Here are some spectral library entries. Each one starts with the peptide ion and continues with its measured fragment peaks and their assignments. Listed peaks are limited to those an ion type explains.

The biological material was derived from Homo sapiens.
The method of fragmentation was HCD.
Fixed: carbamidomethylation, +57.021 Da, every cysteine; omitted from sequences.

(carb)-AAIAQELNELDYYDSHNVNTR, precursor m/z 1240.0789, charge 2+
157.134|7.2% <int AI-CO>,
158.092|6.6% <a2>,
175.119|4.6% <y1>,
185.128|6.9% <int AI>,
186.088|60.4% <b2>,
200.103|15.2% <int AQ>,
244.092|5.9% <int NE>,
256.166|9.9% <int AIA>,
258.109|14.0% <int QE>,
271.177|23.7% <a3>,
276.166|6.0% <y2>,
299.172|100.0% <b3>,
313.188|5.4% <int IAQ>,
329.146|26.7% <int AQE>,
353.182|7.0% <int QEL-H2O>,
357.177|7.1% <int ELN>,
370.209|60.7% <b4>,
371.192|6.2% <int QEL>,
390.210|25.2% <y3>,
442.230|11.3% <int IAQE>,
489.279|15.0% <y4>,
498.269|5.5% <b5>,
586.297|4.4% <y5-NH3>,
603.322|24.4% <y5>,
610.286|8.4% <b6-NH3>,
627.310|28.0% <b6>,
827.413|64.9% <y7>,
942.440|21.6% <y8>,
1105.506|28.4% <y9>,
1268.567|43.6% <y10>,
1383.595|40.6% <y11>,
1496.680|25.1% <y12>,
1607.719|4.8% <y13-H2O>,
1608.728|5.8% <y13-H2O M+1>,
1625.725|16.2% <y13>,
1722.761|6.6% <b15-NH3>,
1852.850|18.9% <y15>
Match probability: 0.99

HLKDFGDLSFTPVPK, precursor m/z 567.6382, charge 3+
110.071|31.4% <imm. H>,
120.081|30.2% <imm. F>,
129.102|20.8% <y1-H2O>,
147.113|15.2% <y1>,
223.155|12.3% <a2>,
226.155|16.2% <y2-H2O>,
244.165|100.0% <y2>,
251.150|15.4% <b2>,
398.189|4.6% <b7-H2O^2>,
407.197|24.8% <b7^2>,
440.288|25.9% <y4>,
498.249|5.1% <b9-H2O^2>,
507.253|6.5% <b9^2>,
541.332|14.0% <y5>,
622.311|5.2% <b11-H2O^2>,
622.806|6.9% <b11-NH3^2>,
688.400|16.5% <y6>,
775.429|25.4% <y7>,
813.386|14.7% <b7>,
888.510|4.3% <y8>
Match probability: 0.99